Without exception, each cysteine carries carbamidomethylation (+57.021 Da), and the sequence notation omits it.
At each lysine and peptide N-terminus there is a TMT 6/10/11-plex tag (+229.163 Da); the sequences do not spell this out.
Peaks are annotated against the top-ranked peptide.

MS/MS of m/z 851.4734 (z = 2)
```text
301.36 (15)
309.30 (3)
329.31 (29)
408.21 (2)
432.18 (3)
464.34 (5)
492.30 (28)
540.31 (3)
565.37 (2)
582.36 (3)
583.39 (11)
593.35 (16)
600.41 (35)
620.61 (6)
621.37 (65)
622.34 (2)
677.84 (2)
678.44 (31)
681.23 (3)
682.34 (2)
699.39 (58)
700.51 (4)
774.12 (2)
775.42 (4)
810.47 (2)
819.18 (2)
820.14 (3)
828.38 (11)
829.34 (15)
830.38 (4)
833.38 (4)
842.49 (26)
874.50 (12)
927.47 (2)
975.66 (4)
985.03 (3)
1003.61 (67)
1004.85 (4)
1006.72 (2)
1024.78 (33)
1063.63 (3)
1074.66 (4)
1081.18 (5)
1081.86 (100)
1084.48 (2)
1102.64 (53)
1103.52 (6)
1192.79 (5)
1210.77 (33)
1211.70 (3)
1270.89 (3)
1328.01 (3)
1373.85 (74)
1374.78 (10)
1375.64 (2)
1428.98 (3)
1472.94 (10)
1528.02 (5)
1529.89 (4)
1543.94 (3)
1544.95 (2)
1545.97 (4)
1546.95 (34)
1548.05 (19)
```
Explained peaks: 432.18 is y4, 600.41 is y6 +PA, 699.39 is y7 +V, 828.38 is y8 +E, 927.47 is y9 +V, 1024.78 is y10 +P, 1081.86 is y11 +G, 1210.77 is y12 +Q(deam), 1373.85 is y13 +Y, 329.31 is b1 +V, 492.30 is b2 +Y, 621.37 is b3 +Q(deam), 678.44 is b4 +G, 775.42 is b5 +P, 874.50 is b6 +V, 1003.61 is b7 +E, 1102.64 is b8 +V, 1270.89 is b10 +PA, 1328.01 is b11 +G, 1428.98 is b12 +T, 1528.02 is b13 +V, 582.36 is y6-H2O, 583.39 is y6-NH3, 810.47 is y8-H2O, 1006.72 is y10-H2O, 1063.63 is y11-H2O, 1192.79 is y12-H2O, 301.36 is a1, 593.35 is a3, 975.66 is a7, 1074.66 is a8, 842.49 is parent-H2O 2+, 622.34 is b3 M+1, 700.51 is y7 M+1, 1103.52 is b8 M+1, 1211.70 is y12 M+1, 1374.78 is y13 M+1
Leading candidate: VYQ(deam)GPVEVPAGTVR [0.99]
Elemental formula: C74[13C]4H125N18[15N]O23
Calculated monoisotopic mass: 1700.9300 Da
Precursor mass error: +1.3 ppm
Backbone bonds with an ion: 12 of 13
Protein: Ubiquitinconjugating enzyme subfamily protein (PAPYR_6789, A0ABQ8UK41)
Protein positions: 597-610
Precursor neutral mass: 1700.932 Da
Order taken from the database: P9-A10

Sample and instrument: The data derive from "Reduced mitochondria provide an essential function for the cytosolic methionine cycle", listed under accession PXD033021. The sample was obtained from Paratrimastix pyriformis. Conditions of this sample: material: cells; tmt channels: differential centrifugation subcellular fractions (LOPIT). The peptides come from proteins digested with trypsin. Instrument: Orbitrap Fusion; fragmentation: CID. Fragment tolerance: 0.5 m/z.